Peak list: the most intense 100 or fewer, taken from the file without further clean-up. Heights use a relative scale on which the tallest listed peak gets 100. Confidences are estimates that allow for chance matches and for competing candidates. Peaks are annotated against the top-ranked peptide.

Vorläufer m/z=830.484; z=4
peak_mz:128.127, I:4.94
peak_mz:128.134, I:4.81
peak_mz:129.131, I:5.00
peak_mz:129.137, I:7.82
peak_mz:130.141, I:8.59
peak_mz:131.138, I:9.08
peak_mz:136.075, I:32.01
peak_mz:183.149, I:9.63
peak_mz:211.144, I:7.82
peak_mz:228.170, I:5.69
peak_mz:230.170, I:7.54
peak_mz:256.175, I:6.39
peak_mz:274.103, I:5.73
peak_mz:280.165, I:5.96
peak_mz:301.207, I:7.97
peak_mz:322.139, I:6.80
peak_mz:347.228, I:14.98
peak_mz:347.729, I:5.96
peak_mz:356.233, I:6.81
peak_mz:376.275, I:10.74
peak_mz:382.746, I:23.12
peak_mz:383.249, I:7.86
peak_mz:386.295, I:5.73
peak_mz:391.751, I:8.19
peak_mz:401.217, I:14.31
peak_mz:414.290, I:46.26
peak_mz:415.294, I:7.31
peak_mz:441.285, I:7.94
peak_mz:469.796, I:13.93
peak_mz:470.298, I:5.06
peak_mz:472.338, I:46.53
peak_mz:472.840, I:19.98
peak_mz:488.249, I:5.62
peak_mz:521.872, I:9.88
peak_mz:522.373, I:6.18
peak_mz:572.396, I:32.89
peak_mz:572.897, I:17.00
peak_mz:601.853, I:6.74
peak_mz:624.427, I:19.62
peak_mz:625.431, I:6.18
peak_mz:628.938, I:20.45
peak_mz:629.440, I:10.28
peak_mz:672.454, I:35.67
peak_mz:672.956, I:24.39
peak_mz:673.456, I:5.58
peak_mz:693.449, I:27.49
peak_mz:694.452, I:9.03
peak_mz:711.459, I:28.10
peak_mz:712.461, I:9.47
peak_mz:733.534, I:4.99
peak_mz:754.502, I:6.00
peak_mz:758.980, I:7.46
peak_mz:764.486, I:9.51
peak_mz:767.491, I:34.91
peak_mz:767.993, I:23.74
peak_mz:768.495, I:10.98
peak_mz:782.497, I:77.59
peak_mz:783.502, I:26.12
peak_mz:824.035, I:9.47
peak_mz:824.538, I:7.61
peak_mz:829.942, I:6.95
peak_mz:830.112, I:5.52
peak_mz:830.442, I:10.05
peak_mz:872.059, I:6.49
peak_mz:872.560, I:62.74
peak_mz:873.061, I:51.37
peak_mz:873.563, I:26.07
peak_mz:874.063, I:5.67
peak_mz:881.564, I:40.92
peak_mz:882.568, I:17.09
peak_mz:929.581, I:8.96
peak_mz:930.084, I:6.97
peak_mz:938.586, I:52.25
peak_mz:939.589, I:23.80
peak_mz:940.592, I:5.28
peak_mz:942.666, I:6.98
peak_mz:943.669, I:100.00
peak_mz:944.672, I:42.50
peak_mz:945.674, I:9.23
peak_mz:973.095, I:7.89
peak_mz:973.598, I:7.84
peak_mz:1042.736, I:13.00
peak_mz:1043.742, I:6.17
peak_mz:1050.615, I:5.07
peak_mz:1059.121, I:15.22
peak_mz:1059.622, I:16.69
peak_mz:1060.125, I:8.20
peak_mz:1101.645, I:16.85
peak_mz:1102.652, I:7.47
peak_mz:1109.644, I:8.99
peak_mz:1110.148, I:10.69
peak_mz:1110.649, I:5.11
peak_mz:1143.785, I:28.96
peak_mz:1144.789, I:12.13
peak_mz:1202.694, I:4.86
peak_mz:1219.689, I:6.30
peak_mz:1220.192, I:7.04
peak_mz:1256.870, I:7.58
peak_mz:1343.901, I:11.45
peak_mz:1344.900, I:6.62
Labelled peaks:
mz,ion
128.127,tag reporter
128.134,tag reporter
129.131,tag reporter
129.137,tag reporter
130.141,tag reporter
131.138,tag reporter
136.075,immonium Y
183.149,internal IP-CO
211.144,internal IP
230.170,cleaved tag
274.103,internal TGD
301.207,b1+
322.139,internal GYT
376.275,y1+
386.295,a2+
401.217,internal PLW[Trp->Kynurenin]
414.290,b2+
415.294,b2+ iso1
472.338,y4++
472.840,y4++ iso1
488.249,internal PLW[Trp->Kynurenin]S
521.872,y5++
522.373,y5++ iso1
572.396,y6++
572.897,y6++ iso1
624.427,b4+
625.431,b4+ iso1
628.938,y7++
629.440,y7++ iso1
672.454,y8++
672.956,y8++ iso1
673.456,y8++ iso2
693.449,b5-H2O+
694.452,b5-H2O+ iso1
711.459,b5+
712.461,b5+ iso1
733.534,y2+
754.502,a6+
758.980,y9-NH3++
764.486,b6-H2O+
767.491,y9++
767.993,y9++ iso1
768.495,y9++ iso2
782.497,b6+
783.502,b6+ iso1
824.035,y10++
824.538,y10++ iso1
872.560,y11++
873.061,y11++ iso1
873.563,y11++ iso2
874.063,y11++ iso3
881.564,b7+
882.568,b7+ iso1
929.581,y12++
930.084,y12++ iso1
938.586,b8+
939.589,b8+ iso1
940.592,b8+ iso2
943.669,y4+
944.672,y4+ iso1
945.674,y4+ iso2
973.095,y13++
973.598,y13++ iso1
1042.736,y5+
1043.742,y5+ iso1
1050.615,y15-NH3++
1059.121,y15++
1059.622,y15++ iso1
1060.125,y15++ iso2
1101.645,b9+
1102.652,b9+ iso1
1109.644,y16++
1110.148,y16++ iso1
1110.649,y16++ iso2
1143.785,y6+
1144.789,y6+ iso1
1202.694,b10+
1219.689,y18++
1220.192,y18++ iso1
1256.870,y7+
1343.901,y8+
1344.900,y8+ iso1
Shortlist:
1) [TMT6plex]-AIPLSAVGYTGDSNPLW[Trp->Kynurenin]SITVPLK[TMT6plex]K[TMT6plex]	90%
Formula: C145[13C]12H255N32[15N]3O42
Monoisotopic mass: 3317.9208 Da
Explained intensity: 90%
Bonds covered: 21 of 24
Protein: Glucoamylase (CTHT_0002240, G0RZA2)
Position in protein: 598-622

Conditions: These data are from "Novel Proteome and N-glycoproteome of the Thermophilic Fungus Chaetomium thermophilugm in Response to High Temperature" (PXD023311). Organism: Thermochaetoides thermophila. Conditions of this sample: strain: CGMCC 3.17990; material: mycelium; medium: CCM medium; time: 3 days growth; temperature: 30, 50 and 55 °C mixed in one TMT set; fraction: 16. Enzyme: trypsin. Fragment spectra were generated by HCD and measured on Q Exactive Plus.